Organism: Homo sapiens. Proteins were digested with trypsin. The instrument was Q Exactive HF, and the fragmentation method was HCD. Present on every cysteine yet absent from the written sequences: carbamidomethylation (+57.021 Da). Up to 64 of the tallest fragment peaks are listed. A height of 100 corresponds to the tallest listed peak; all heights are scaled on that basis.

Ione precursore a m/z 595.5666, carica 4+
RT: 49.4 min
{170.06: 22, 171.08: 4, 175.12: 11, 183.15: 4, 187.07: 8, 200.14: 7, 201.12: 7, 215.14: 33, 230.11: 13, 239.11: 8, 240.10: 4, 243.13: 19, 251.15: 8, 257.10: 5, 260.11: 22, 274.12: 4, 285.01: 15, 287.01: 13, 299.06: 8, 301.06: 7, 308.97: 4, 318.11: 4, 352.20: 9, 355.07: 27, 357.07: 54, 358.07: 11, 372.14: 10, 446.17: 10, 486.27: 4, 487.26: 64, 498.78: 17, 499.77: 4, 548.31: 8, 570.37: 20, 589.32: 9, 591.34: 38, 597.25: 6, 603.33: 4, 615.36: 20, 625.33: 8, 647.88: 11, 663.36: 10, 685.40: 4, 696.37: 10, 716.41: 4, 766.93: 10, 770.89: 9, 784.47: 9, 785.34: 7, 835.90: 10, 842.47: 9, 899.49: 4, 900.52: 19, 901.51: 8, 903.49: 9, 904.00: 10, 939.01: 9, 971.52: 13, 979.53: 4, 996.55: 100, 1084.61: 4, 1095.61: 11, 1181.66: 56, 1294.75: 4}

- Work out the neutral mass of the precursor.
  First m/z − 1.00728, then × 4: 2378.237 Da.

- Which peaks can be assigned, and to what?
  175.12: y1
487.26: y4
615.36: y5
842.47: y7
971.52: y8
486.27: y8²⁺
1084.61: y9
1181.66: y10
591.34: y10²⁺
1294.75: y11
647.88: y11²⁺
716.41: y12²⁺
766.93: y13²⁺
903.49: y16²⁺
939.01: y17²⁺
274.12: b2
352.20: internal THL
904.00: y16²⁺ isotope

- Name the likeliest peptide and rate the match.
  WSTQASSVTHLPIENLKPNTR (confident)
Another precursor seems to contribute: IEGEMQVPDVDIRGPK, charge 3, m/z 594.97; its peaks: b2 243.13, y5 570.37, y6 685.40, y7 784.47, y8 899.49, y9 996.55